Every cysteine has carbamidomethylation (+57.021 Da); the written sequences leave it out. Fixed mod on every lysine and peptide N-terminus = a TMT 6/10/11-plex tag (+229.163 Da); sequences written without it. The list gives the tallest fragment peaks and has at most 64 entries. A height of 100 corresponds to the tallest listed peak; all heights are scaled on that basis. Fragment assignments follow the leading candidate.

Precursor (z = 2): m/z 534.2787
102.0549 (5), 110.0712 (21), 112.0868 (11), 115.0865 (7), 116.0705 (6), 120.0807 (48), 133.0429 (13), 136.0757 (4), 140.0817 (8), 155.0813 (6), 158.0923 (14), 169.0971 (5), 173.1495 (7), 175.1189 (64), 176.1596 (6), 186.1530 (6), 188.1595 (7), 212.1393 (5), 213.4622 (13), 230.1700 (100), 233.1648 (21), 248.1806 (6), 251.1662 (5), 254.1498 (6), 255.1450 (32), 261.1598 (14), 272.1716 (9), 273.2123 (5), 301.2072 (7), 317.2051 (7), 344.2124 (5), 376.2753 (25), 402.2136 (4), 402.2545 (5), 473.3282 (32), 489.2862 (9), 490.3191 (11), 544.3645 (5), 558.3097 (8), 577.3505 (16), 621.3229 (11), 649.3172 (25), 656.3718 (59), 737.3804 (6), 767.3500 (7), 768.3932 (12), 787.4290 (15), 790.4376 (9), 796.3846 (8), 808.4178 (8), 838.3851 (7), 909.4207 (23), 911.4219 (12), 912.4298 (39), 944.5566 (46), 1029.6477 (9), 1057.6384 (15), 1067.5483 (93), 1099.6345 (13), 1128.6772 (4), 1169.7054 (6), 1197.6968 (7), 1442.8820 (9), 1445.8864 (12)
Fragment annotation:
* 175.1189 = y1
* 272.1716 = y2
* 767.3500 = y6
* 301.2072 = b1
* 402.2545 = b2
* 489.2862 = b3
* 649.3172 = b4
* 796.3846 = b5
* 158.0923 = y1-NH3
* 255.1450 = y2-NH3
* 402.2136 = y3-NH3
* 273.2123 = a1
* 621.3229 = a4
* 768.3932 = a5
* 1067.5483 = prec
* 112.0868 = imm. R-NH3
* 120.0807 = imm. F
* 133.0429 = imm. C(cam)
* 230.1700 = cleaved tag
Sequence: ATSCFPR
Match probability: 0.99
Next best: none in contention
Modifications: only the fixed ones; Matched intensity: 46%; Protein: Nuclear mitotic apparatus protein 1 (NUMA1, Q14980); Residues: 2006-2012; Taxon: Homo sapiens; Order taken from the database: none

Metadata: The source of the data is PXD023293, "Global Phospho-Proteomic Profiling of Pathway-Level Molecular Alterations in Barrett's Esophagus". In terms of species, the sample is from Homo sapiens. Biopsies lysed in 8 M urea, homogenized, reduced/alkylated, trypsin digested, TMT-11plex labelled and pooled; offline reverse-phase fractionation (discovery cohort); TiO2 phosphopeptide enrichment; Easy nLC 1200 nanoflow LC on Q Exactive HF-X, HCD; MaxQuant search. Sample conditions: material: esophageal biopsy; multiplexed: Barrett's esophagus, paired adjacent normal and non-Barrett's control biopsies. Protease: trypsin. The spectra were recorded on Q Exactive HF-X. Peaks come from MaxQuant's processed lists, in which most multiply charged fragments are given as 1+.